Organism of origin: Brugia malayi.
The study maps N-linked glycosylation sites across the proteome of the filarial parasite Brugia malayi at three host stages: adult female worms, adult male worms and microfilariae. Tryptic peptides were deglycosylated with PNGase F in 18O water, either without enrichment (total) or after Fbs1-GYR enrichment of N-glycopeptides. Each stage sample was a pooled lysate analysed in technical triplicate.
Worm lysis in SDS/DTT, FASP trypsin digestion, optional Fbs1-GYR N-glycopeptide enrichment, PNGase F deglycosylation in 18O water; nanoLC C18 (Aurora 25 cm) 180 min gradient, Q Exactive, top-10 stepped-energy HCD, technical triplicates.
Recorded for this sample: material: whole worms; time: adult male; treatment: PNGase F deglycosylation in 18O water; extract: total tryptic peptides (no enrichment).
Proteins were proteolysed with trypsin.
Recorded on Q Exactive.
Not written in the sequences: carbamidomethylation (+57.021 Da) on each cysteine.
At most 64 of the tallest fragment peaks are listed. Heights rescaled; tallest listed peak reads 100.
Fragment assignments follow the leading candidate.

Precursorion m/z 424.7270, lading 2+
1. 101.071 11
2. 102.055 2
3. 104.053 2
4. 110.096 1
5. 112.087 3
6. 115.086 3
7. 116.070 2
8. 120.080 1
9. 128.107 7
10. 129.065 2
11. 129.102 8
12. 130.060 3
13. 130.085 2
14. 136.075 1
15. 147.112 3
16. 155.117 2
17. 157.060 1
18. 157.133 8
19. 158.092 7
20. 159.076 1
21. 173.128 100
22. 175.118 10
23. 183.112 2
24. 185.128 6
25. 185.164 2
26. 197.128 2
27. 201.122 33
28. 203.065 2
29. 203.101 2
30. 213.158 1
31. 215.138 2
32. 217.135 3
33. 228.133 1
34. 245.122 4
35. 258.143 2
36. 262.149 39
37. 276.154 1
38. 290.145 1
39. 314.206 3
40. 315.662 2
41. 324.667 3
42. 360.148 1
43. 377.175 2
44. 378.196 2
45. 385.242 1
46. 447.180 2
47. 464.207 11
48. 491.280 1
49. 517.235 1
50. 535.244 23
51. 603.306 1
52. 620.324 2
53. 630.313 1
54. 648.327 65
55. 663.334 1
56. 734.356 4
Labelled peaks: 175.118 = y1, 262.149 = y2, 377.175 = y3, 464.207 = y4, 535.244 = y5, 648.327 = y6, 324.667 = y6++, 201.122 = b2, 314.206 = b3, 385.242 = b4, 158.092 = y1-NH3, 245.122 = y2-NH3, 360.148 = y3-NH3, 447.180 = y4-NH3, 517.235 = y5-H2O, 630.313 = y6-H2O, 315.662 = y6-H2O++, 183.112 = b2-H2O, 173.128 = a2, 157.133 = int. LA-CO, 159.076 = int. AS, 185.128 = int. LA, 185.164 = int. VL-CO, 203.065 = int. SD, 213.158 = int. VL, 112.087 = imm. R-NH3
Top candidate: TVLASDSR (very high)
Share of listed intensity explained: 81% | Taxon: Brugia malayi | Residues the ladder does not order: T1-V2